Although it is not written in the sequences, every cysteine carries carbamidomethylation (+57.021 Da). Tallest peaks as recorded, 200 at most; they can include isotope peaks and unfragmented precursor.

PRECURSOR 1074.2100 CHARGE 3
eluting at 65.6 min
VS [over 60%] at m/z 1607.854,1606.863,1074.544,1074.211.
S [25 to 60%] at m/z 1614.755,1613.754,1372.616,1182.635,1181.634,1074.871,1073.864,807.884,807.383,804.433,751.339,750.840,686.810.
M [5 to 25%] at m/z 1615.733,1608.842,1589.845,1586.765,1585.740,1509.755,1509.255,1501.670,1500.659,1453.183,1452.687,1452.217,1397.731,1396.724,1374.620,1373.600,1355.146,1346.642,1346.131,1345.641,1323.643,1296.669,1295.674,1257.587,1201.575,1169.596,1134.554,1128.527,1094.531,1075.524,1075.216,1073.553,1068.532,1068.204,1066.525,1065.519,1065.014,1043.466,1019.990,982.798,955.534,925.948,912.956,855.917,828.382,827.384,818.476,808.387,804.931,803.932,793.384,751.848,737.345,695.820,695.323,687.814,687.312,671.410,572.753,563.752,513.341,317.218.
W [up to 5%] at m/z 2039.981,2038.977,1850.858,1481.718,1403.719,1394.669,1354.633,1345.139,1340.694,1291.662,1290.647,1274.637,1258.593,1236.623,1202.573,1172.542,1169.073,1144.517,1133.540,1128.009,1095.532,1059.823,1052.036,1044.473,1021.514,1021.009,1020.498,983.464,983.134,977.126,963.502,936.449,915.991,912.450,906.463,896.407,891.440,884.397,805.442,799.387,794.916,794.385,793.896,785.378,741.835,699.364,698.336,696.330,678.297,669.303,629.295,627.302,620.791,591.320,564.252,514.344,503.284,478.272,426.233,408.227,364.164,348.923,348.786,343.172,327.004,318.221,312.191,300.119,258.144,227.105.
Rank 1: GERHFAESETLDQLPLTNPEHFGTPVIGK selected as M+1
Assignment confidence: 0.90
Modifications: none
Formula: C143H219N39O46
Calculated monoisotopic mass: 3218.5996 Da
Bonds covered: 19 of 28
Protein's organism: Homo sapiens
Precursor neutral mass: 3219.608 Da (M+1 peak)
Order not fixed by the main ion series: G1-R3, H4-F5, S8-E9, P19-E20, G23-T24, P25-V26, I27-K29
Annotated peaks:
- internal-PE, 227.11
- internal-PLT, 312.19
- y(3), 317.22
- y(3) M+1, 318.22
- b(3), 343.17
- internal-PEH, 364.16
- internal-PLTN, 426.23
- y(9)^2, 478.27
- y(5), 513.34
- y(5) M+1, 514.34
- b(10)-18^2, 563.75
- b(10)-18^2 M+1, 564.25
- b(10)^2, 572.75
- y(11)^2, 591.32
- b(11)-17^2, 620.79
- b(5), 627.30
- b(11)^2, 629.30
- internal-PEHFGT, 669.30
- y(7), 671.41
- b(12)-17^2, 678.30
- b(12)^2, 686.81
- b(12)^2 M+1, 687.31
- b(12)^2 M+2, 687.81
- b(6), 698.34
- b(13)-18^2, 741.84
- b(13)^2, 750.84
- b(13)^2 M+1, 751.34
- a(7), 799.39
- y(15)^2, 803.93
- y(15)^2 M+1, 804.43
- y(15)^2 M+2, 804.93
- b(14)^2, 807.38
- b(14)^2 M+1, 807.88
- b(14)^2 M+2, 808.39
- y(8), 818.48
- b(7), 827.38
- b(7) M+1, 828.38
- b(15)^2, 855.92
- b(8)-18, 896.41
- b(16)^2, 912.45
- b(16)^2 M+1, 912.96
- y(17)-17^2, 915.99
- y(9), 955.53
- b(18)^2, 1019.99
- b(18)^2 M+1, 1020.50
- b(9), 1043.47
- b(9) M+1, 1044.47
- precursor-17^3, 1068.20
- precursor-17^3 M+1, 1068.53
- y(11), 1181.63
- y(11) M+1, 1182.64
- b(21)^2, 1201.58
- b(11), 1257.59
- b(11) M+1, 1258.59
- y(12), 1295.67
- y(12) M+1, 1296.67
- b(24)-18^2, 1345.14
- b(24)-17^2, 1345.64
- b(12), 1372.62
- y(13), 1396.72
- y(13) M+1, 1397.73
- b(26)^2, 1452.22
- b(13), 1500.66
- b(13) M+1, 1501.67
- y(15)-17, 1589.85
- y(15), 1606.86
- y(15) M+1, 1607.85
- b(14), 1613.75
- b(14) M+1, 1614.76
- b(18), 2038.98
- b(18) M+1, 2039.98

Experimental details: The sample analysed here came from Homo sapiens. The peptides come from proteins digested with trypsin. The method of fragmentation was HCD.